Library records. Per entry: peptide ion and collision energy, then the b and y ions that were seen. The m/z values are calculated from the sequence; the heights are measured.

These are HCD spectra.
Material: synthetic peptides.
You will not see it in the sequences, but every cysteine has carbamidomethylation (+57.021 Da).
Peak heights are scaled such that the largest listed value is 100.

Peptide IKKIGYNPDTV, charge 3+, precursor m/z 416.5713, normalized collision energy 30
118.086 100 y1+
219.134 34 y2+
242.186 21 b2+
370.281 10 b3+
409.250 46 b7++
457.777 15 b8++
483.365 12 b4+
515.290 58 b9++
540.387 2 b5+
565.814 8 b10++
703.450 12 b6+
817.493 31 b7+
1029.573 5 b9+

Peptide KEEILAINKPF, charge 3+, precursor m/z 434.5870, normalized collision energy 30
166.086 8 y1+
258.145 16 b2+
263.139 50 y2+
307.181 2 b5++
309.684 13 y5++
342.700 1 b6++
345.203 1 y6++
387.187 14 b3+
391.234 18 y3+
500.271 100 b4+
505.277 58 y4+
613.356 48 b5+
618.361 29 y5+
684.393 48 b6+
689.398 34 y6+
797.477 1 b7+
802.482 2 y7+

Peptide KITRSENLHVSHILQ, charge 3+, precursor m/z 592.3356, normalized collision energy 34
147.076 88 y1+
242.186 4 b2+
260.160 19 y2+
415.230 3 b7++
471.772 4 b8++
540.301 34 b9++
589.836 38 b10++
633.352 47 b11++
701.881 100 b12++
715.410 5 b6+
758.423 33 b13++
829.453 8 b7+
942.537 10 b8+
1079.596 6 b9+
1178.664 10 b10+
1265.696 5 b11+

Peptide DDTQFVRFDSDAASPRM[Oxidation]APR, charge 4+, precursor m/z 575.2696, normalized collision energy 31
175.119 8 y1+
231.061 25 b2+
272.172 34 y2+
332.109 5 b3+
343.209 1 y3+
372.203 2 y6++
415.719 3 y7++
431.706 1 b7++
451.237 6 y8++
460.167 2 b4+
486.756 50 y9++
490.244 1 y4+
531.591 32 y14+++
544.269 9 y10++
564.614 43 y15+++
587.785 24 y11++
607.236 2 b5+
613.637 100 y16+++
645.299 8 y12++
656.323 71 y17+++
690.006 48 y18+++
718.833 8 y13++
728.348 9 y19+++

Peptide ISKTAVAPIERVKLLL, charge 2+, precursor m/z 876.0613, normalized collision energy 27
201.123 3 b2+
329.218 12 b3+
430.266 15 b4+
486.365 4 y4+
501.303 15 b5+
600.372 30 b6+
661.432 2 y12++
671.409 33 b7+
697.430 26 b13++
711.956 4 y13++
741.535 5 y6+
753.972 51 b14++
776.003 18 y14++
810.514 67 b15++
819.519 17 y15++
870.577 2 y7+
1010.588 3 b10+
1080.714 100 y9+
1151.751 71 y10+
1250.819 30 y11+
1321.857 27 y12+
1393.853 2 b13+
1422.904 25 y13+